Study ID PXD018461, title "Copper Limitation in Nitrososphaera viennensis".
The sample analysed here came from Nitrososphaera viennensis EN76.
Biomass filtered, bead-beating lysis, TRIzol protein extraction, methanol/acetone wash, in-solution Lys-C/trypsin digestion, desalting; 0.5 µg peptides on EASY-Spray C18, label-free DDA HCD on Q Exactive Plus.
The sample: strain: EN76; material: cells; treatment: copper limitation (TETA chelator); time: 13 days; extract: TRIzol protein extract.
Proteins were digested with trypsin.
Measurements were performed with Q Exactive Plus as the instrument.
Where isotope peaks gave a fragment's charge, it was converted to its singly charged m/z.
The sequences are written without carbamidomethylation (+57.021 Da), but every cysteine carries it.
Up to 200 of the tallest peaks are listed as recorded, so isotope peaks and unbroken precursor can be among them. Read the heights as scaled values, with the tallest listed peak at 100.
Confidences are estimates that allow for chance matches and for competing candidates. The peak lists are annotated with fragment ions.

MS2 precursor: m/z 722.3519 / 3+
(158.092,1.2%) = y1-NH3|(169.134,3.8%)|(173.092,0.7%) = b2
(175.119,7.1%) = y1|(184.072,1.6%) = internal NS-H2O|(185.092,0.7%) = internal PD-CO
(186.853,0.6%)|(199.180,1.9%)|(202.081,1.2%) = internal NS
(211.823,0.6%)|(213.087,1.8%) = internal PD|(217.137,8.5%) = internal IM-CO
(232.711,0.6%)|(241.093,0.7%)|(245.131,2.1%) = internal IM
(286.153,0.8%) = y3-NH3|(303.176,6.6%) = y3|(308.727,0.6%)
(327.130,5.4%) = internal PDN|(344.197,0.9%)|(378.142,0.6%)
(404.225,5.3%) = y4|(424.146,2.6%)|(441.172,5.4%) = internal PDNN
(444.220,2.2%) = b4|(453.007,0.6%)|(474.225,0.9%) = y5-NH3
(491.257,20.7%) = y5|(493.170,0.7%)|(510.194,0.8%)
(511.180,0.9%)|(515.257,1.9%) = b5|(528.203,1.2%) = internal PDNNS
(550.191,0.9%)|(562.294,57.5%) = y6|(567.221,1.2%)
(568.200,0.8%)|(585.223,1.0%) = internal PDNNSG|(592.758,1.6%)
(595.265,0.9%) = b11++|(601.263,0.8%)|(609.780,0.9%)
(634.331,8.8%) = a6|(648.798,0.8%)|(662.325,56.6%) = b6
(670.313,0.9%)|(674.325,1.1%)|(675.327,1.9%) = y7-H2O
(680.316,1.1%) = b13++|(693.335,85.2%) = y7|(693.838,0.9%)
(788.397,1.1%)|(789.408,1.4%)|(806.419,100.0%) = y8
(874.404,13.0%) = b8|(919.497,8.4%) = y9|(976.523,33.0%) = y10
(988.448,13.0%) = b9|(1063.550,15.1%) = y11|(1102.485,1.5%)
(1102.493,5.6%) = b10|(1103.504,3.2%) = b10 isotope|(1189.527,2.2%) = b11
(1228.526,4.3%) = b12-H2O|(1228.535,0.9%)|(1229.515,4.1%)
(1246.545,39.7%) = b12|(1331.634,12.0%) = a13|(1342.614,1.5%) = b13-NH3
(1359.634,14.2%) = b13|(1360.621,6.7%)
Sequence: TADRAFPDNNSGIIMASTGAR
Match confidence: almost certain
Molecular formula: C89H145N29O32S
Calculated mass: 2164.0331 Da
Intensity explained: 93%
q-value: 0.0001
Source protein: Multifunctional fusion protein (rpoA, A0A060HJ87)
Residues: 764-784
Taxon: Nitrososphaera viennensis